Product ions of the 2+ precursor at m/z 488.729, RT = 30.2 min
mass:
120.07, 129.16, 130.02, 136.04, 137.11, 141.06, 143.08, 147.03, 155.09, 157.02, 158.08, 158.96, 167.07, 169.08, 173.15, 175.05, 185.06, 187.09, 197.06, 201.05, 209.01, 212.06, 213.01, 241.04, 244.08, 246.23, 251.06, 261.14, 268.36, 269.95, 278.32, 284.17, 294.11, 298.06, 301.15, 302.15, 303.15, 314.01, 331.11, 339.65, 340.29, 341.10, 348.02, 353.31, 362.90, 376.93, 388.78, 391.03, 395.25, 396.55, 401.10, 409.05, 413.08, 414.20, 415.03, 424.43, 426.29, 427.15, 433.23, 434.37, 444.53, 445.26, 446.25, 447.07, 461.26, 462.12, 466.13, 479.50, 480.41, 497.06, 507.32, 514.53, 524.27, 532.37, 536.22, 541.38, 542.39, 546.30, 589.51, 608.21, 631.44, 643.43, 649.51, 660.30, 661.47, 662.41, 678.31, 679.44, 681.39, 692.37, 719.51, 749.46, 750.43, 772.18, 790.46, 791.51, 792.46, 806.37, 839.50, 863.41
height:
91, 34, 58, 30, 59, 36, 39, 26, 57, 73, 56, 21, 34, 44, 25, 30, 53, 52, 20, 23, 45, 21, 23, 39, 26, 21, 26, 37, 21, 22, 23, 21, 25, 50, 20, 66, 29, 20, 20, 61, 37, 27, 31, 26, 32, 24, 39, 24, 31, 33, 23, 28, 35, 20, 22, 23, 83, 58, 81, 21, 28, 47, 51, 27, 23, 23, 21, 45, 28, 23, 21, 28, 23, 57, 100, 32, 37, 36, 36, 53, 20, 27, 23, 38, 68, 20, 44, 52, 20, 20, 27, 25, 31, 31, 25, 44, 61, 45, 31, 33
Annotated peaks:
- y1, 155.09
- y2, 302.15
- y3, 433.23
- y4, 532.37
- y5, 661.47
- y6, 790.46
- y7(2+), 424.43
- b2, 187.09
- b4, 445.26
- y1-18, 137.11
- y2-18, 284.17
- b2-18, 169.08
- prec-18(2+), 479.50
- Imm-F, 120.07
- y3+i, 434.37
- y5+i, 662.41
Leading candidate: EGEEVMFK(+8) 0.99
Formula: C36[13C]6H65N7[15N]2O15S
Calculated mass: 975.4463 Da
Intensity explained: 22%
Bonds covered: 7 of 7
Source protein: Cytoplasmic dynein 1 heavy chain 1 (DYNC1H1, Q14204)
Taxon: Homo sapiens
Neutral mass: 975.443 Da
Order taken from the database: none

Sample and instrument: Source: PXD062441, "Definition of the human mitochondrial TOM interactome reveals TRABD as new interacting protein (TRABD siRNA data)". Organism(s): Homo sapiens. Recorded for this sample: strain: HEK293 Flp-In T-REx; material: whole cell lysate; medium: SILAC DMEM high glucose with 10% dialyzed FBS; time: 72 h after siRNA transfection; silac mix: TRABD siRNA versus non-targeting siRNA. Cleavage enzyme: trypsin. The peptide ions were fragmented by HCD; the mass spectrometer was Orbitrap Ascend. The fragment scans are low resolution (about ±0.5 m/z).